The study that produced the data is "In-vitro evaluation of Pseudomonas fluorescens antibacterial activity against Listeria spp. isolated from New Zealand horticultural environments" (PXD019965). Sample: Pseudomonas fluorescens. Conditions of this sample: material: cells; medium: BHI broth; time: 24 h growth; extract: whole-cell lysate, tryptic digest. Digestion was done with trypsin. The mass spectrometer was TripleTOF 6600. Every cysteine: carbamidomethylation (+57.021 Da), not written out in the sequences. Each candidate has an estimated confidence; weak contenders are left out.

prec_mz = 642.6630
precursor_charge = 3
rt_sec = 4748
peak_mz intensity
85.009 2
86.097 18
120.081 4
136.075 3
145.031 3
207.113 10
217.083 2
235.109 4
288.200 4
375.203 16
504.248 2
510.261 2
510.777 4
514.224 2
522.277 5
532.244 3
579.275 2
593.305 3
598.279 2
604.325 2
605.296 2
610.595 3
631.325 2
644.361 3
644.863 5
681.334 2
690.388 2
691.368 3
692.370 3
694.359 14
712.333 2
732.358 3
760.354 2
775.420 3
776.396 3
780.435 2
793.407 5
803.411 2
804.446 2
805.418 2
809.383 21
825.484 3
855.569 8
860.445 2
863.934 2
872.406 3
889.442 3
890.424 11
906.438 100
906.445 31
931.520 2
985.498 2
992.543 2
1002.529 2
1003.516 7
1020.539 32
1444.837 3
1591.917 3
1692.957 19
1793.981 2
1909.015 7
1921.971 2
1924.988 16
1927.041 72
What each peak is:
* 375.203 = y3+ +PMK
* 522.277 = y4+ +F
* 593.305 = y5+ +A
* 694.359 = y6+ +T
* 809.383 = y7+ +D
* 906.438 = y8+ +P
* 510.261 = y9++ +L
* 217.083 = b2+ +TD
* 579.275 = b5+ +YKA
* 793.407 = b7+ +TL
* 1020.539 = b9+ +NL
* 510.777 = b9++
* 776.396 = b14++
* 890.424 = b16++ +PM
* 889.442 = b8-H2O+
* 1002.529 = b9-H2O+
* 1003.516 = b9-NH3+
* 992.543 = a9+
* 86.097 = immonium L/I
* 120.081 = immonium F
* 136.075 = immonium Y
Interpretation: TDYKATLNLPDTAFPMK - 0.99
Modifications: none
Theoretical neutral mass: 1924.9605 Da
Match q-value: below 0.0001
Neutral mass: 1924.967 Da